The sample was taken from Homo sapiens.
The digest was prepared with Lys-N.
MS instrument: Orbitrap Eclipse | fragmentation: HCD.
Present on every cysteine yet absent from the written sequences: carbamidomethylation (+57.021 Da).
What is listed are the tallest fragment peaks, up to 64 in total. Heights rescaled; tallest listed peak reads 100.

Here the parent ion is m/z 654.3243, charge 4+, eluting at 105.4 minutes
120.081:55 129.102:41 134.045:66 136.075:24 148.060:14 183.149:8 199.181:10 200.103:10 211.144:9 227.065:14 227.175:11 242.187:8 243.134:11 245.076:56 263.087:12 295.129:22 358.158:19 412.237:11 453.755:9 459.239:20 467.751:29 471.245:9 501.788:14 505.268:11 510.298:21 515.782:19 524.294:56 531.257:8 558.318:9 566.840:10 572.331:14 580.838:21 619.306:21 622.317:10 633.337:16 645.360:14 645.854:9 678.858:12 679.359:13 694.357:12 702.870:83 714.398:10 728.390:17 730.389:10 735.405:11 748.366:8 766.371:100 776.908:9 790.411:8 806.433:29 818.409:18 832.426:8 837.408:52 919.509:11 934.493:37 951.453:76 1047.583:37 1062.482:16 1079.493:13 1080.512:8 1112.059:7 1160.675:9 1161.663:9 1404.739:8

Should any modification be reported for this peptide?
Modifications to report: none.

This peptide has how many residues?
22 residues in total.

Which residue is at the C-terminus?
Aspartate, D.

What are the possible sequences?
#1 KIKSDYAQLLEDMQNAFRSLED, 99%

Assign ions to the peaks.
Imm-F = 120.081; y1 = 134.045; Imm-Y = 136.075; int(LL-CO) = 199.181; int(AQ) = 200.103; int(LL) = 227.175; b2 = 242.187; int(LE) = 243.134; y2-H2O = 245.076; y2 = 263.087; y3-H2O = 358.158; b8-NH3++ = 459.239; b8++ = 467.751; int(LLED) = 471.245; b9-NH3++ = 515.782; b9++ = 524.294; y9-H2O++ = 531.257; b5 = 572.331; b10++ = 580.838; y5 = 619.306; b11++ = 645.360; b12-NH3++ = 694.357; b12++ = 702.870; b6 = 735.405; y6-H2O = 748.366; y6 = 766.371; b7 = 806.433; b14++ = 832.426; y7 = 837.408; b8 = 934.493; y8 = 951.453; b9 = 1047.583; y9-NH3 = 1062.482; y9 = 1079.493; b10 = 1160.675; b12 = 1404.739

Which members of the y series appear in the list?
y1, y2, y5, y6, y7, y8 and y9.

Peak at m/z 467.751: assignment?
The identity of the m/z 467.751 peak is b8++: the first 8 residues (KIKSDYAQ), charge 2+.